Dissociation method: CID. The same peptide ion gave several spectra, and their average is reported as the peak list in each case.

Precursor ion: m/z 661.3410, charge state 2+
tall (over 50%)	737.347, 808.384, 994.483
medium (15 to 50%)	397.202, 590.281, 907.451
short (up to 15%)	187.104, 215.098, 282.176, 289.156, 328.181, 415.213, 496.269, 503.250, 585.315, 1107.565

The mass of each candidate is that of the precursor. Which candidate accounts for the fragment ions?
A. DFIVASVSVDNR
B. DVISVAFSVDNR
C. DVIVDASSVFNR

The answer is B, DVISVAFSVDNR. In terms of matched b and y ions, the counts are 3 for A, 12 for B and 5 for C.

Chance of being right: 99%
Peaks accounted for: a2 = 187.10; b2 = 215.10; y2 = 289.16; b3 = 328.18; b4-H2O = 397.20; b4 = 415.21; b5-H2O = 496.27; y4 = 503.25; b6 = 585.32; y5 = 590.28; y6 = 737.35; y7 = 808.38; y8 = 907.45; y9 = 994.48; y10 = 1107.57